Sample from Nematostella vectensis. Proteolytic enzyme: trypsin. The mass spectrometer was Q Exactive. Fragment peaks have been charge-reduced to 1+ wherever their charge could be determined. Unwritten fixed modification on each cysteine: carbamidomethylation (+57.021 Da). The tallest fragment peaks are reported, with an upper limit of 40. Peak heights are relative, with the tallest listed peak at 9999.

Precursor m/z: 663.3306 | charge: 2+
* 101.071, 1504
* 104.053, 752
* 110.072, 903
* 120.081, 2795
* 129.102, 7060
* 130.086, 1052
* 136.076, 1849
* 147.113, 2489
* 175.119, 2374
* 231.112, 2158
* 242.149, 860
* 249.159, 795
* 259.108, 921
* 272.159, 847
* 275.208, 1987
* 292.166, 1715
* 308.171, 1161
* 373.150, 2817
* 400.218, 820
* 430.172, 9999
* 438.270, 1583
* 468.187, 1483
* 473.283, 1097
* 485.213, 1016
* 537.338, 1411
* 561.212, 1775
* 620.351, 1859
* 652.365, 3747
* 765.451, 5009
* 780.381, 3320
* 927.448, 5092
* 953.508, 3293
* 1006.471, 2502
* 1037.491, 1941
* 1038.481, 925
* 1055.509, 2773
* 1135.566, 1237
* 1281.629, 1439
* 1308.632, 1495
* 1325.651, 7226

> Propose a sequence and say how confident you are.
(-17.03)-QFNGMIDVYKK
Match probability: 99%

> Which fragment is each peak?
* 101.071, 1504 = imm Q
* 104.053, 752 = imm M
* 110.072, 903 = unassigned
* 120.081, 2795 = imm F
* 129.102, 7060 = y1-H2O
* 130.086, 1052 = y1-NH3
* 136.076, 1849 = imm Y
* 147.113, 2489 = y1
* 175.119, 2374 = unassigned
* 231.112, 2158 = a2
* 242.149, 860 = unassigned
* 249.159, 795 = unassigned
* 259.108, 921 = b2
* 272.159, 847 = unassigned
* 275.208, 1987 = y2
* 292.166, 1715 = internal-YK
* 308.171, 1161 = unassigned
* 373.150, 2817 = b3
* 400.218, 820 = unassigned
* 430.172, 9999 = b4
* 438.270, 1583 = y3
* 468.187, 1483 = unassigned
* 473.283, 1097 = unassigned
* 485.213, 1016 = unassigned
* 537.338, 1411 = y4
* 561.212, 1775 = b5
* 620.351, 1859 = unassigned
* 652.365, 3747 = y5
* 765.451, 5009 = y6
* 780.381, 3320 = unassigned
* 927.448, 5092 = unassigned
* 953.508, 3293 = y8
* 1006.471, 2502 = unassigned
* 1037.491, 1941 = unassigned
* 1038.481, 925 = unassigned
* 1055.509, 2773 = unassigned
* 1135.566, 1237 = unassigned
* 1281.629, 1439 = unassigned
* 1308.632, 1495 = unassigned
* 1325.651, 7226 = precursor